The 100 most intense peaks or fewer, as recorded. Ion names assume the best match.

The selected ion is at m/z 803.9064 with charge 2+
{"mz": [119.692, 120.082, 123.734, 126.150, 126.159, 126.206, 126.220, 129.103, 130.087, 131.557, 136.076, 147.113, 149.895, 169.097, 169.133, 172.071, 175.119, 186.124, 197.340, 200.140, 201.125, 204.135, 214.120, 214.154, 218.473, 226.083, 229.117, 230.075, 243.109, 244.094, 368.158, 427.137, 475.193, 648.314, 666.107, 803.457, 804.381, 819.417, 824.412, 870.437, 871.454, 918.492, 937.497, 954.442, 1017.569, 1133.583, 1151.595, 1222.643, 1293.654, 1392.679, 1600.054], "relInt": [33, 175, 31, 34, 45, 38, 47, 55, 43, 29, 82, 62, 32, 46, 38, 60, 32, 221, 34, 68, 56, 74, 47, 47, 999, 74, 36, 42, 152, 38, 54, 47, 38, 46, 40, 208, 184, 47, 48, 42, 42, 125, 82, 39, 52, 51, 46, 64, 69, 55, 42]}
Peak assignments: 120.082 = imm F; 243.109 = b3; 937.497 = y9; 226.083 = b3-17; 1293.654 = y13; 1222.643 = y12; 147.113 = y1; 172.071 = b2; 129.103 = y1-18; 368.158 = b5-17; 1133.583 = y11-18; 824.412 = y8; 214.120 = internal AAA; 1151.595 = y11; 130.087 = y1-17; 870.437 = b10
Shortlist: {"NGAAAADVLSAFAEATK": 0.99}
Mods: none
Chemical formula: C69H111N19O25
Calculated monoisotopic mass: 1605.7999 Da
Error: -1.0 ppm
Explained intensity: 27%
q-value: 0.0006
Neutral mass: 1605.798 Da
Residues the ladder does not order: N1-G2, D7-V8, A11-T16

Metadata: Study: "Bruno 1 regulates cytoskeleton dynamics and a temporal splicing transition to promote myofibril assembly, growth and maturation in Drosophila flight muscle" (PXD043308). organism=Drosophila melanogaster. Sample conditions: material: flight muscle. Proteins were cut into peptides with trypsin. Recorded with HCD fragmentation (instrument: Q Exactive HF).